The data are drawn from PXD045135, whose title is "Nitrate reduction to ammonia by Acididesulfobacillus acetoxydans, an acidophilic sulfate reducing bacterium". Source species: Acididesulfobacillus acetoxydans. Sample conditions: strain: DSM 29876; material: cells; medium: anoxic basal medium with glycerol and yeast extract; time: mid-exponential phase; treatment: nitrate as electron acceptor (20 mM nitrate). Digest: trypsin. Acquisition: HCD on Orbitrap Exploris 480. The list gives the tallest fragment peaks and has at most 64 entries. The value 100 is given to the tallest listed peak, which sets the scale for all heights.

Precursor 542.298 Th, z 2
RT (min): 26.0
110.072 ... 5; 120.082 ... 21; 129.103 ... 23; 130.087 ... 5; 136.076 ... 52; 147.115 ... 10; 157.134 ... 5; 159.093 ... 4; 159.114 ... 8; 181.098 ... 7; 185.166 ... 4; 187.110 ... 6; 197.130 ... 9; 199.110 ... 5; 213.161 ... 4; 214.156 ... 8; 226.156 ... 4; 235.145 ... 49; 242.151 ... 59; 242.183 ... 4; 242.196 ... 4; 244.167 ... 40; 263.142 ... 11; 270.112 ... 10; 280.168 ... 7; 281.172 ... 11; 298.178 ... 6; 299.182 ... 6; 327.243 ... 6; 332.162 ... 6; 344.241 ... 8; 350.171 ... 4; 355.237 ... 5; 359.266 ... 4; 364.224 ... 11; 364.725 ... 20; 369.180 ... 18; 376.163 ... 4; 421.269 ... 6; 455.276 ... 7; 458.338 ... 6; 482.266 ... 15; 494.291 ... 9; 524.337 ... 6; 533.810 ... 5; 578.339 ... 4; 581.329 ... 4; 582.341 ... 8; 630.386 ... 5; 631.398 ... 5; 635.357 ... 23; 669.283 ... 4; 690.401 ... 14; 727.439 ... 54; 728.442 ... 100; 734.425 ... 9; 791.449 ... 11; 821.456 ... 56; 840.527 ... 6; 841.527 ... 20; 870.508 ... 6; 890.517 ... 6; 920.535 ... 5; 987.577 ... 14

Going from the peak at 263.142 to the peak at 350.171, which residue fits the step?
The spacing of 87.029 matches serine (S), whose residue mass is 87.032.

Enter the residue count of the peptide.
10 residues.

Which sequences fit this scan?
YVSVGGFNIK
Est. probability: 99%
Other possibilities: -

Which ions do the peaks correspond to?
147.115 = y1 | 578.339 = y5 | 635.357 = y6 | 734.425 = y7 | 821.456 = y8 | 920.535 = y9 | 263.142 = b2 | 350.171 = b3 | 129.103 = y1-H2O | 130.087 = y1-NH3 | 332.162 = b3-H2O | 235.145 = a2 | 376.163 = internal GGFN | 120.082 = imm. F | 136.076 = imm. Y
Looks chimeric with: AGILPGDVIVK/2 at m/z 541.34, with 242.151 = b3 | 355.237 = b4 | 359.266 = y3 | 458.338 = y4 | 630.386 = y6 | 727.439 = y7 | 840.527 = y8